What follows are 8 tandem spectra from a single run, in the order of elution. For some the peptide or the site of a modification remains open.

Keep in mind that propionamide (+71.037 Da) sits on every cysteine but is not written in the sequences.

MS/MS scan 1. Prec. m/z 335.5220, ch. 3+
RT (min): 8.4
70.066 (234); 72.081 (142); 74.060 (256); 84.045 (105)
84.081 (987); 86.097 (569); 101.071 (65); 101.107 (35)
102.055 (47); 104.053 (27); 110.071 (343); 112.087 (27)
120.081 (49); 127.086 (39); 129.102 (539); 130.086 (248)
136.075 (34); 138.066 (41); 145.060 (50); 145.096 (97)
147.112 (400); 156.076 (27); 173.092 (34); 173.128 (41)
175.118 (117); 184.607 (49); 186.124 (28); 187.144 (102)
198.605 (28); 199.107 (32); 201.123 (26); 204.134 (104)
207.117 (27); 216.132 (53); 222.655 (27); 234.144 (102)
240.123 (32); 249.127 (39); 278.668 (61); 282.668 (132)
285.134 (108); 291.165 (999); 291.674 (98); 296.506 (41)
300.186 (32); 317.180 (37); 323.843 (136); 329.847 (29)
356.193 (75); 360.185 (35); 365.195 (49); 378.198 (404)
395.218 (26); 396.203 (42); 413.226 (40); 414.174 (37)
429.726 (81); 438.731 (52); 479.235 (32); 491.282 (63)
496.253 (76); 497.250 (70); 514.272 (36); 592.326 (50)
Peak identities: y1 (147.112), y1++ (74.060), y2 (234.144), y3 (291.165), y4 (378.198), y5 (491.282), y6 (592.326), y7++ (365.195), y8++ (438.731), b3 (413.226), b3++ (207.117), b4 (514.272), b8++ (429.726), y1-H2O (129.102), y1-NH3 (130.086), y2-H2O (216.132), y4-H2O (360.185), y7-H2O++ (356.193), b3-H2O (395.218), b3-NH3 (396.203), b3-NH3++ (198.605), b4-NH3 (497.250), b4-NH3++ (249.127), a1 (101.107), parent-NH3+++ (329.847), int SG (145.060), int IS-CO (173.128), int IS (201.123), int FH (285.134), K-NH3 immonium (84.081), L/I immonium (86.097), H immonium (110.071), F immonium (120.081)
Interpretation: KFHTISGSK - high, 99%
Mass error: -0.9 ppm

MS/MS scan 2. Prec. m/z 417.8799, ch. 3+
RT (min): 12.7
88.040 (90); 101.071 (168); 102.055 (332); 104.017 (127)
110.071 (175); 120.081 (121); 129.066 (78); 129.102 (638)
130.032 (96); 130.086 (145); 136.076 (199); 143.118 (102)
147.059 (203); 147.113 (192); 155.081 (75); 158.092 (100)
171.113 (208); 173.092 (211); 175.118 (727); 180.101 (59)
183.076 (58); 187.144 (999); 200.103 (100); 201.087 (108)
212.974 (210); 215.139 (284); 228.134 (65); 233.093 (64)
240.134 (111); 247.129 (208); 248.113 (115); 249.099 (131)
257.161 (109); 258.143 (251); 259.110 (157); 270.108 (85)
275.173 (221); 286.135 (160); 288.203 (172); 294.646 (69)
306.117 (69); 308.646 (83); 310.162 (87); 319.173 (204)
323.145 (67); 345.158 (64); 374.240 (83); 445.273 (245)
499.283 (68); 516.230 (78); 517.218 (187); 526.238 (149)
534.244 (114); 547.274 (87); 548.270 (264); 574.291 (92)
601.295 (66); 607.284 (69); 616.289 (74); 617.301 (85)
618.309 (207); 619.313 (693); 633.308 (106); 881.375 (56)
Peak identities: y1 (147.113), y2 (275.173), y3 (374.240), y4 (445.273), y5 (619.313), y5++ (310.162), b3 (323.145), b5 (534.244), b6 (633.308), y1-H2O (129.102), y1-NH3 (130.086), y2-H2O (257.161), y2-NH3 (258.143), b2-H2O (248.113), b2-NH3 (249.099), b3-NH3 (306.117), b5-H2O (516.230), b5-NH3 (517.218), b5-NH3++ (259.110), b6-NH3 (616.289), b6-NH3++ (308.646), a1 (101.071), int VCA (345.158), H immonium (110.071)
Interpretation: QHGPNVCAVQK - high, 99%
Mass error: -0.9 ppm

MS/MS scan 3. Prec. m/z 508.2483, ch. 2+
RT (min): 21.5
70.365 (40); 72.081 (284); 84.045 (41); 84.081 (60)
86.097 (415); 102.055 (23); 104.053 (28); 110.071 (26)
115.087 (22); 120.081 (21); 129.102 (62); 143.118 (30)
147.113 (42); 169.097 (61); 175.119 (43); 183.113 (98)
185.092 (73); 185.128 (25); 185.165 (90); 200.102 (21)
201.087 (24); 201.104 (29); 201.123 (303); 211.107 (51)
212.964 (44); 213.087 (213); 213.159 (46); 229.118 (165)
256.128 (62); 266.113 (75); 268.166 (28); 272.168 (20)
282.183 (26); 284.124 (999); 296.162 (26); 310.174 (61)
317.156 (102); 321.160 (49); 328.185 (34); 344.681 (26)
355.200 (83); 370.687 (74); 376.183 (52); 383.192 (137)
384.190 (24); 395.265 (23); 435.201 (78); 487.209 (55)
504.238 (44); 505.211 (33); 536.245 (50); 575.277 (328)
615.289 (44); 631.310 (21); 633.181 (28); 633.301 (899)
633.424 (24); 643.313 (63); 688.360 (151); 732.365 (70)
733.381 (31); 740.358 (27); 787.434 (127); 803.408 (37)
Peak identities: y1 (147.113), y2 (321.160), y4 (435.201), y5 (536.245), y6 (633.301), y6++ (317.156), y7 (732.365), y8 (803.408), b2 (213.087), b3 (284.124), b4 (383.192), y1-H2O (129.102), y6-H2O (615.289), b3-H2O (266.113), a2 (185.092), a3 (256.128), a4 (355.200), int PA (169.097), int PAV (268.166), V immonium (72.081), K-NH3 immonium (84.081)
Interpretation: DPAVPTGGCK - high, 99%
Mass error: +1.6 ppm
Apparently also in the isolation window: EVVIAQNDK/2 at m/z 508.27, with b2 (229.118), b3 (328.185), y3 (376.183), y4 (504.238), y5 (575.277), y6 (688.360), y7 (787.434)

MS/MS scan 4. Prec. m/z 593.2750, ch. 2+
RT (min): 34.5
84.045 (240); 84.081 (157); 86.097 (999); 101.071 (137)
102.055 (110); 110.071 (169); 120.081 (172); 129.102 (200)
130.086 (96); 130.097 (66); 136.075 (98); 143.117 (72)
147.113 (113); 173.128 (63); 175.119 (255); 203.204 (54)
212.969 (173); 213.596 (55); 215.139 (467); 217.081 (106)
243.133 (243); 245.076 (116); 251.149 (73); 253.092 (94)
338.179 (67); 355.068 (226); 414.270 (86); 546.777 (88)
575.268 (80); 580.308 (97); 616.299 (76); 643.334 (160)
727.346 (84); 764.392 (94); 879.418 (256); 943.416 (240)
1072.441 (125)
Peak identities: y1 (175.119), y2 (338.179), y4 (580.308), y5 (727.346), y7 (943.416), b2 (243.133), y6-CH4SO (764.392), y7-CH4SO (879.418), a2 (215.139), int DT (217.081), int ED (245.076), E-H2O immonium (84.045), L/I immonium (86.097), E immonium (102.055), Y immonium (136.075)
Interpretation: LEDTM(+15.99)ELYR - high, 99%
Mass error: -2.4 ppm

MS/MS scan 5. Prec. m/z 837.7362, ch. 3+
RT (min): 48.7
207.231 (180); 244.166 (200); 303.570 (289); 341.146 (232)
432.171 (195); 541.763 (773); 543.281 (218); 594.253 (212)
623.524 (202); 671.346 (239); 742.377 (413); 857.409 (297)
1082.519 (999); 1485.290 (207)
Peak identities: y7 (671.346), y8 (742.377), y9 (857.409), y12 (1082.519), y12++ (541.763), a3 (244.166), int PGAD (341.146)
Interpretation: GTLQEVAVSSGEAEAPGADAGAAEAPR - low, 60%

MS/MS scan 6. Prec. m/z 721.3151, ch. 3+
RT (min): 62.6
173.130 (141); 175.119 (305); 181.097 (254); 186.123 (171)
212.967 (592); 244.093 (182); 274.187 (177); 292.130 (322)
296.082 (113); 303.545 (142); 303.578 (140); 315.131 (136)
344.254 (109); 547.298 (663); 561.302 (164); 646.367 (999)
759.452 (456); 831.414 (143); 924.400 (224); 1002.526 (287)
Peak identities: y1 (175.119), y2 (274.187), y4 (547.298), y5 (646.367), y6 (759.452), b2 (292.130), int NE (244.093), int NEA (315.131)
Interpretation: YQNEAM(+15.99)EMM(+15.99)DQIVSWVR - very low, 30%; else YQNEAMEM(+15.99)M(+15.99)DQIVSWVR - very low, 30%; else YQNEAM(+15.99)EM(+15.99)MDQIVSWVR - very low, 30%
Too few site-determining ions to place the modification firmly.

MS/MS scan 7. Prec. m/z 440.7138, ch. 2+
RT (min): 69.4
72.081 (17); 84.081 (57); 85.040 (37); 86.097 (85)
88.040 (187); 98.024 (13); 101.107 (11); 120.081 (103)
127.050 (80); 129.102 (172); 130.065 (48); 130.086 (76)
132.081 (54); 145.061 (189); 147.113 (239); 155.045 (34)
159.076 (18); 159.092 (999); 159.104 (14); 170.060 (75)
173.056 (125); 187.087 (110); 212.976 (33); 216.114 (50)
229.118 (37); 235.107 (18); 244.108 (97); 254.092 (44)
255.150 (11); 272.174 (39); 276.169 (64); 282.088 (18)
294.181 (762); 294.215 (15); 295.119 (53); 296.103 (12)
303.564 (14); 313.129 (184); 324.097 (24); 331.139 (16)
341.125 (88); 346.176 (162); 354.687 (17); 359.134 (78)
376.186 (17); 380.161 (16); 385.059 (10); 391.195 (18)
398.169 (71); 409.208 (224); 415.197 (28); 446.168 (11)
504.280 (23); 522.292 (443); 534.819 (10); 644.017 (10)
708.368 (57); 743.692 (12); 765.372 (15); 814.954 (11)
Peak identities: y1 (147.113), y2 (294.181), y3 (409.208), y4 (522.292), y5 (708.368), y5++ (354.687), b2 (173.056), b3 (359.134), y1-H2O (129.102), y1-NH3 (130.086), y2-H2O (276.169), y3-H2O (391.195), y4-H2O (504.280), y5-NH3++ (346.176), b2-H2O (155.045), b3-H2O (341.125), a1 (88.040), a2 (145.061), a3 (331.139), int GW-CO (216.114), int LD (229.118), int GW (244.108), int LDF (376.186), int WLD (415.197), K-NH3 immonium (84.081), L/I immonium (86.097), K immonium (101.107), F immonium (120.081), W immonium (159.092)
Interpretation: DGWLDFK - high, 99%
Mass error: +0.4 ppm

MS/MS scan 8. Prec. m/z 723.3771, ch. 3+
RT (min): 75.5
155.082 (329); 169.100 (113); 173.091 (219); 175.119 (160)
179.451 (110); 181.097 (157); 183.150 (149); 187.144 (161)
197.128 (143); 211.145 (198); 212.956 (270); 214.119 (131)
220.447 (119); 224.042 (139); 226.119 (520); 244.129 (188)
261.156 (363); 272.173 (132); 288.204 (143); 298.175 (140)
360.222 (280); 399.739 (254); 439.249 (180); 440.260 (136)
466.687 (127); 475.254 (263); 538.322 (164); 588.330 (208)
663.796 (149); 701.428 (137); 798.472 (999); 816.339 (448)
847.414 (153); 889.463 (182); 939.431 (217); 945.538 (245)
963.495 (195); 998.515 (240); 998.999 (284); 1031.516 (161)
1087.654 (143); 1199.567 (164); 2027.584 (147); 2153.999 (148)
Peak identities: y2 (261.156), y3 (360.222), y4 (475.254), y5 (588.330), y6 (701.428), y7 (798.472), y7++ (399.739), y8 (945.538), y15++ (889.463), y17++ (998.515), b2 (173.091), b3 (244.129), b2-H2O (155.082), b3-H2O (226.119), b8-NH3 (816.339), int PL-CO (183.150), int PL (211.145), int VN (214.119), int PLIDV (538.322)
Interpretation: ATAFNEQADKFFPLIDVNK - fairly high, 90%
Mass error: +6.7 ppm

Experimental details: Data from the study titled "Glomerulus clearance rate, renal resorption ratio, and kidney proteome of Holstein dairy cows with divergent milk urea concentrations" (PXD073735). This sample is of Bos taurus origin. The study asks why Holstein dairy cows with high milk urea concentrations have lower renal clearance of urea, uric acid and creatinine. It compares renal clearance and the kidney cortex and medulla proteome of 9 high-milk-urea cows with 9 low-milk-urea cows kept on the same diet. Peptides were produced with trypsin as the protease. Recorded on Q Exactive HF.